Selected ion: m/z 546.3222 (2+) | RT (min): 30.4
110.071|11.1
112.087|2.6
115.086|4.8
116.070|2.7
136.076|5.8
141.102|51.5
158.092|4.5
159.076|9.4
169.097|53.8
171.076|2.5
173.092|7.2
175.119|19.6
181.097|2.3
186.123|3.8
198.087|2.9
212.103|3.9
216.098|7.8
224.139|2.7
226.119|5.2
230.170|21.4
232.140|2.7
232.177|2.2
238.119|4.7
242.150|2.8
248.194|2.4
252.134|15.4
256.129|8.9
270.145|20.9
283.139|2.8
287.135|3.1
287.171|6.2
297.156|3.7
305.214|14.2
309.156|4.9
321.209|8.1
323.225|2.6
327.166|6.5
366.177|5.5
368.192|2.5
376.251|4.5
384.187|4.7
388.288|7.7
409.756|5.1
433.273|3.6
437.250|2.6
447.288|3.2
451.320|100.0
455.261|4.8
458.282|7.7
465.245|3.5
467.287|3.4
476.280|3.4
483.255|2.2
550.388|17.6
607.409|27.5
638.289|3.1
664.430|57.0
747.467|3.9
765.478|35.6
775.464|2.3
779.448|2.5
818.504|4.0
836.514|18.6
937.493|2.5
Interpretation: SAPATGGVK[TMTpro]
Estimated confidence: firm
Other contenders: none found
Elemental formula: C41[13C]7H83N11[15N]2O15; Precursor error: -0.8 ppm; Bonds covered: 7 of 8; Order not shown by the fragments: S1-A2
Fragment assignments:
int AP-CO	141.102
b2	159.076
int AP	169.097
int AT	173.092
int TGG-H2O	198.087
int TGG	216.098
b3-H2O	238.119
int PAT-H2O	252.134
b3	256.129
int PAT	270.145
int ATGG	287.135
cleaved tag	305.214
b4-H2O	309.156
b4	327.166
int PATGG	384.187
y6-H2O++	409.756
y1	451.320
y7-H2O++	458.282
y7++	467.287
int PATGGV	483.255
y2	550.388
y3	607.409
y4	664.430
y5-H2O	747.467
y5	765.478
y6-H2O	818.504
y6	836.514

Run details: The sample material stems from Mus musculus. Recorded for this sample: material: chondrocytes; extract: total protein (unenriched); fraction: 07. Digestion enzyme: trypsin. Data acquired on Orbitrap Fusion Lumos.